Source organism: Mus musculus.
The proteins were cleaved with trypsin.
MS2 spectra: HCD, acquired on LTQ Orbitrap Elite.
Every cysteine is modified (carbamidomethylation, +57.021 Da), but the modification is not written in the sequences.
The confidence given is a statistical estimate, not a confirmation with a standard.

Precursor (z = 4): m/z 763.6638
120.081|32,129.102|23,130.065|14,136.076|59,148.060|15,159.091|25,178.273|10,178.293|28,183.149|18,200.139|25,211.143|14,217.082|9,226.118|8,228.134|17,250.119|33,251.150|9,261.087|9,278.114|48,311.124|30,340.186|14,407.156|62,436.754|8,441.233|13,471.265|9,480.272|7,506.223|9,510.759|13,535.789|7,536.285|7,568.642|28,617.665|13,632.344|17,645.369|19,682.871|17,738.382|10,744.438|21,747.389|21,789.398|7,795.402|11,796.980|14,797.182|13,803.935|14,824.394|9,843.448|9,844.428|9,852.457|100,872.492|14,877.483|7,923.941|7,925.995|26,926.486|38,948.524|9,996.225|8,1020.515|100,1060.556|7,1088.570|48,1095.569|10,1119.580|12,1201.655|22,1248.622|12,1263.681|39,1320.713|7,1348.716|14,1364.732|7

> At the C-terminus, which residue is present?
Arginine (R).

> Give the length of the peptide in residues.
It has 26 residues.

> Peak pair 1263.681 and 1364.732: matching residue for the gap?
With a residue mass of 101.048, threonine (T) matches the gap of 101.051.

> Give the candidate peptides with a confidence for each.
{"VRELFVQSEIFPLETPAFAIKEQGFR": 0.99}

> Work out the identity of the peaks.
120.081: b2-NH3++; 183.149: int(PL-CO); 200.139: int(VQ-CO); 211.143: int(PL); 217.082: int(SE); 228.134: int(VQ); 340.186: int(PLE); 436.754: b7++; 441.233: int(PLET); 471.265: b8-H2O++; 480.272: b8++; 535.789: b9-H2O++; 536.285: y14+++; 568.642: y15+++; 617.665: y16+++; 632.344: y11++; 645.369: b5+; 682.871: y12++; 738.382: y13-H2O++; 744.438: b6+; 747.389: y13++; 803.935: y14++; 843.448: y15-H2O++; 852.457: y15++; 872.492: b7+; 877.483: y7+; 925.995: y16++; 948.524: y8+; 1088.570: b9+; 1201.655: b10+; 1263.681: y11+; 1348.716: b11+; 1364.732: y12+

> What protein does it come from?
GMP synthase [glutamine-hydrolyzing] (Gmps, Q3THK7), residues 45 to 70.

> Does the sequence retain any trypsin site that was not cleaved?
Uncut after R2 and K21; total 2.